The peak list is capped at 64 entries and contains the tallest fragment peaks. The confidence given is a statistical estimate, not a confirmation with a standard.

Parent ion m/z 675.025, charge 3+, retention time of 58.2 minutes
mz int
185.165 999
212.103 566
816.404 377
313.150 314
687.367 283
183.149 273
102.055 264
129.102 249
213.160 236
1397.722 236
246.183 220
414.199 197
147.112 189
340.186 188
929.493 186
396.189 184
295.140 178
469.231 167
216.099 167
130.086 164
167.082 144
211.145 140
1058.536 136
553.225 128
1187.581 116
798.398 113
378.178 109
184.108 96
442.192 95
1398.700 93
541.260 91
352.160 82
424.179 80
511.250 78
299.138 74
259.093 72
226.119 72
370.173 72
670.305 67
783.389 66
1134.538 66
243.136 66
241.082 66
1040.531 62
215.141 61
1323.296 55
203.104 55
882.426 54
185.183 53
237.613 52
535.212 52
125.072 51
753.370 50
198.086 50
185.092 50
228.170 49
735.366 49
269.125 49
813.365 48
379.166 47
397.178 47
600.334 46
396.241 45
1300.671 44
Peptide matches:
1. IVPNTTPLEEIESN[Ammonia-loss]KEVK - likely, 65%
Neutral mass: 2022.053 Da
Peak identities:
147.112,y1
246.183,y2
600.334,y5
687.367,y6
816.404,y7
929.493,y8
1058.536,y9
1187.581,y10
1300.671,y11
1397.722,y12
213.160,b2
129.102,y1-H2O
130.086,y1-NH3
228.170,y2-H2O
798.398,y7-H2O
1040.531,y9-H2O
185.165,a2
295.140,int. PNT-H2O
313.150,int. PNT
340.186,int. PLE
414.199,int. PNTT
442.192,int. ESN[Ammonia-loss]K
469.231,int. PLEE
511.250,int. PNTTP
102.055,immonium E

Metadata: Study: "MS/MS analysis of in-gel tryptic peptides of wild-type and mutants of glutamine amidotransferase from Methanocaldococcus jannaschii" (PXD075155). Sample from Methanocaldococcus jannaschii. The sample: material: purified recombinant glutamine amidotransferase, in-gel tryptic peptides; genotype: D110N substitution. Digestion protease: trypsin. What were the spectra measured on? Q Exactive HF.